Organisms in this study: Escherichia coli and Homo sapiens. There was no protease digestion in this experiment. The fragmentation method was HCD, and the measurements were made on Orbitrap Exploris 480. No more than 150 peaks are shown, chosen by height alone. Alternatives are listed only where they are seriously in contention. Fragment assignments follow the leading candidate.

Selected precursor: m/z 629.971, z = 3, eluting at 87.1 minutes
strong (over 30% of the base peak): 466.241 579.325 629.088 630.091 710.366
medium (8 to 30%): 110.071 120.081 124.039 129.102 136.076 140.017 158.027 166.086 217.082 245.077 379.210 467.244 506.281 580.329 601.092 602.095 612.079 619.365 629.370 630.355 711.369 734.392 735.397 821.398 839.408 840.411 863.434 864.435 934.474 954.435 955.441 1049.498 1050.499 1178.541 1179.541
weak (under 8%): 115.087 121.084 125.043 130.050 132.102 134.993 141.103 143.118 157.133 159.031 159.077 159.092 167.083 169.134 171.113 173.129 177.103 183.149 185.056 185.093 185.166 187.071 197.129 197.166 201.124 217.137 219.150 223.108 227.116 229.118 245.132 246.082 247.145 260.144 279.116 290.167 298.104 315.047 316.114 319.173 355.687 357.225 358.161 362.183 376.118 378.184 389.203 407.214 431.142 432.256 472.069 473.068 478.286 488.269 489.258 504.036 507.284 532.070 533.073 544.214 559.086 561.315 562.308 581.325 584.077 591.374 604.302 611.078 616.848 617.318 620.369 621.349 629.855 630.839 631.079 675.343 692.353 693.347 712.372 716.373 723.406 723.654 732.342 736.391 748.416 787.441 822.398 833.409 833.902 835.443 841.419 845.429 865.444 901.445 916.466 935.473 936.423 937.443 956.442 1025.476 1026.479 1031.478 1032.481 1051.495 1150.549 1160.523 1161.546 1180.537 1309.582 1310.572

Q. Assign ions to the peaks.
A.
| m/z | ion |
|---|---|
| 166.086 | y1 +F |
| 223.108 | y2 +G |
| 379.210 | y3 +R |
| 466.241 | y4 +S |
| 579.325 | y5 +L |
| 290.167 | y5^2 |
| 710.366 | y6 +M |
| 355.687 | y6^2 |
| 839.408 | y7 +E |
| 954.435 | y8 +D |
| 1025.476 | y9 +A |
| 260.144 | b2 +KM |
| 407.214 | b3 +F |
| 506.281 | b4 +V |
| 619.365 | b5 +L |
| 734.392 | b6 +D |
| 863.434 | b7 +E |
| 934.474 | b8 +A |
| 1049.498 | b9 +D |
| 1178.541 | b10 +E |
| 1309.582 | b11 +M |
| 833.409 | b14^2 +LSR |
| 362.183 | y3-17 |
| 561.315 | y5-18 |
| 692.353 | y6-18 |
| 821.398 | y7-18 |
| 936.423 | y8-18 |
| 732.342 | y13-18^2 |
| 389.203 | b3-18 |
| 488.269 | b4-18 |
| 489.258 | b4-17 |
| 245.132 | b4-17^2 |
| 845.429 | b7-18 |
| 916.466 | b8-18 |
| 1160.523 | b10-18 |
| 478.286 | a4 |
| 591.374 | a5 |
| 835.443 | a7 |
| 1150.549 | a10 |
| 159.077 | internal AD-28 |
| 173.129 | internal LS-28 |
| 187.071 | internal AD |
| 201.124 | internal LS |
| 217.082 | internal DE-28 |
| 219.150 | internal FV-28 |
| 229.118 | internal LD |
| 245.077 | internal DE |
| 247.145 | internal FV |
| 279.116 | internal MF |
| 298.104 | internal DEA-18 |
| 316.114 | internal DEA |
| 357.225 | internal LSR |
| 358.161 | internal LDE |
| 376.118 | internal DEM |
| 378.184 | internal MFV |
| 431.142 | internal DEAD |
| 120.081 | F immonium |
| 121.084 | F immonium iso1 |
| 246.082 | internal DE iso1 |
| 467.244 | y4 iso1 |
| 507.284 | b4 iso1 |
| 580.329 | y5 iso1 |
| 620.369 | b5 iso1 |
| 711.369 | y6 iso1 |
| 712.372 | y6 iso2 |
| 735.397 | b6 iso1 |
| 822.398 | y7-18 iso1 |
| 840.411 | y7 iso1 |
| 841.419 | y7 iso2 |
| 864.435 | b7 iso1 |
| 865.444 | b7 iso2 |
| 935.473 | b8 iso1 |
| 955.441 | y8 iso1 |
| 956.442 | y8 iso2 |
| 1026.479 | y9 iso1 |
| 1050.499 | b9 iso1 |
| 1051.495 | b9 iso2 |
| 1179.541 | b10 iso1 |
| 1180.537 | b10 iso2 |

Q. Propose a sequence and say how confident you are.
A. KMFVLDEADEMLSRGF
Match probability: 0.99
Lower-ranked matches: none in contention

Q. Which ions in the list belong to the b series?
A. b2, b3, b4, b5, b6, b7, b8, b9, b10, b11 and b14.

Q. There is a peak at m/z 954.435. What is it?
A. m/z 954.435 represents y8, namely the last 8 residues (DEMLSRGF), charge 1+.

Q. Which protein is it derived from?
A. Eukaryotic initiation factor 4A-I (EIF4A1, P60842, Homo sapiens), residues 177 to 192; the same sequence is also encoded elsewhere (other genes: 1).

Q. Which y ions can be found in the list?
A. y1, y2, y3, y4, y5, y6, y7, y8 and y9.